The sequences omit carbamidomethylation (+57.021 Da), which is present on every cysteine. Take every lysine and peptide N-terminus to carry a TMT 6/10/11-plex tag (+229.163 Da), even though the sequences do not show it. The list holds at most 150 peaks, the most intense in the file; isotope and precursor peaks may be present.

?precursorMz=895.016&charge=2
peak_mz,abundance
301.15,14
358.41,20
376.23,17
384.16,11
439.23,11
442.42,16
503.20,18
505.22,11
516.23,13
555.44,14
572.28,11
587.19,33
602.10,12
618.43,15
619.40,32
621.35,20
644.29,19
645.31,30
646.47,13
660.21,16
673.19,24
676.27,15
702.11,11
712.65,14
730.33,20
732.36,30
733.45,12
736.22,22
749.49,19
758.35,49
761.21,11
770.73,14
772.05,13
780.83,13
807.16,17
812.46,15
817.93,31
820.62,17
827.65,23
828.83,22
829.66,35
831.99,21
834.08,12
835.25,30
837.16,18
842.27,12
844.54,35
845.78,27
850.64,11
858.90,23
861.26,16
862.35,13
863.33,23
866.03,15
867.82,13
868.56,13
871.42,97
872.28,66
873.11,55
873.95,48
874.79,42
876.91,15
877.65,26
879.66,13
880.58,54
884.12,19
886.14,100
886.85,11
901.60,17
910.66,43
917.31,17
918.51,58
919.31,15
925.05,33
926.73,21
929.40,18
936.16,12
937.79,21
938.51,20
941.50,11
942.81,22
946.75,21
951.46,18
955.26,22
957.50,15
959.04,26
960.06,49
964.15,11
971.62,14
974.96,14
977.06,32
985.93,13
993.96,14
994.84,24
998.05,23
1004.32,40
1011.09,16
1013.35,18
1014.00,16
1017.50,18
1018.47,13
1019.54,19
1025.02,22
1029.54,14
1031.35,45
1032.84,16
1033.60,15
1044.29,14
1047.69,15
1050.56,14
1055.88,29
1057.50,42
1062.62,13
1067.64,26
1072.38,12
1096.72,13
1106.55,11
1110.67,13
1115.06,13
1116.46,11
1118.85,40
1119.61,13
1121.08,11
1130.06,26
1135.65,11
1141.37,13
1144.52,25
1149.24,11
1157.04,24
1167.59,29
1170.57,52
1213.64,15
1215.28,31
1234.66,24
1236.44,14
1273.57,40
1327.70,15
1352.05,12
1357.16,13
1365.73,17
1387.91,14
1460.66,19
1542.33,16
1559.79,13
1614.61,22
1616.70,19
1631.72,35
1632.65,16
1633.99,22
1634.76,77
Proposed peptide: ATNELIWLNEK
Match probability: 99%
Formula: C76[13C]8H135N17[15N]2O23
Theoretical neutral mass: 1788.0187 Da
Backbone bonds with an ion: 9 of 10
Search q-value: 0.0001
From protein: Dystonin (DST, Q03001)
Location: 708-718
Taxon: Homo sapiens
What each peak is:
m/z 301.15: b1
m/z 376.23: y1
m/z 384.16: b2-H2O
m/z 505.22: y2
m/z 516.23: b3
m/z 619.40: y3
m/z 645.31: b4
m/z 646.47: b4 M+1
m/z 732.36: y4
m/z 733.45: y4 M+1
m/z 758.35: b5
m/z 871.42: b6
m/z 872.28: b6 M+1
m/z 886.14: parent-H2O++
m/z 918.51: y5
m/z 919.31: y5 M+1
m/z 1031.35: y6
m/z 1057.50: b7
m/z 1144.52: y7
m/z 1170.57: b8
m/z 1273.57: y8

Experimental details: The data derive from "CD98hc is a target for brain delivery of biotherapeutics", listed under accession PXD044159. Source species: Homo sapiens. Digestion was done with trypsin. Acquired on Orbitrap Fusion with CID. Fragment masses are of low resolution, good to about 0.5 m/z.